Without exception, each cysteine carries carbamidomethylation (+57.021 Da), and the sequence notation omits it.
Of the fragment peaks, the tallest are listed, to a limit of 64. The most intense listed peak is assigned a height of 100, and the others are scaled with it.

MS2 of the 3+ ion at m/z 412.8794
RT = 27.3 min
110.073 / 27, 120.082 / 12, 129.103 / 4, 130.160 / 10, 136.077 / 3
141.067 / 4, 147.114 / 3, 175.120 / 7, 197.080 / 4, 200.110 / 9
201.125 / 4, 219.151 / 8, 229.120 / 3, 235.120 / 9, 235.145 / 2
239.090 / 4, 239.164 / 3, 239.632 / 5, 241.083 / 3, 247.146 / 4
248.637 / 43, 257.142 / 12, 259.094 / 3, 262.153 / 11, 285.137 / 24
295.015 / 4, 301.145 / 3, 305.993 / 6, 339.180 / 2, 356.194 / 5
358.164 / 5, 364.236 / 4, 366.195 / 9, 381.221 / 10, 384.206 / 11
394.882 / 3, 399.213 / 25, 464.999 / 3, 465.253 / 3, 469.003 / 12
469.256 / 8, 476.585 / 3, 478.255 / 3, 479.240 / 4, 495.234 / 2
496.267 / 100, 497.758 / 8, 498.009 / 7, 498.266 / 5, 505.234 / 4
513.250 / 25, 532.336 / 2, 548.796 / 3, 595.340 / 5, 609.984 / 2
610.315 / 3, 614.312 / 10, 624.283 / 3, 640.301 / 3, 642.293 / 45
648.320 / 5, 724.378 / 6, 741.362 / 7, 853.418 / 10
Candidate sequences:
1) HFVEEVPHSR, probability 99%
PTMs: none; Theoretical neutral mass: 1235.6047 Da; Precursor mass error: +9.4 ppm; Intensity explained: 75%; Source protein: Ribitol-5-phosphate transferase FKTN (FKTN, O75072); Location: 237-246
Explained peaks: y4 496.267 | b5 642.293 | y4++ 248.637 | Imm-H 110.073 | y3 399.213 | b4 513.250 | b2 285.137 | a2 257.142 | Imm-F 120.082 | y2 262.153 | b3 384.206 | y7 853.418 | y3++ 200.110 | b3-H2O 366.195 | int(PH) 235.120 | int(FV-CO) 219.151 | y1 175.120 | b6 741.362 | y6 724.378 | y5 595.340 | y4-H2O++ 239.632 | int(VEE) 358.164 | y4-NH3 479.240 | int(FVEE) 505.234 | int(FV) 247.146 | int(VE-CO) 201.125 | y4-H2O 478.255 | int(EE) 259.094 | int(VE) 229.120 | b5-H2O 624.283 | int(EE-H2O) 241.083 | b4-H2O 495.234

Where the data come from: Origin (species): Homo sapiens. Fragmented using HCD.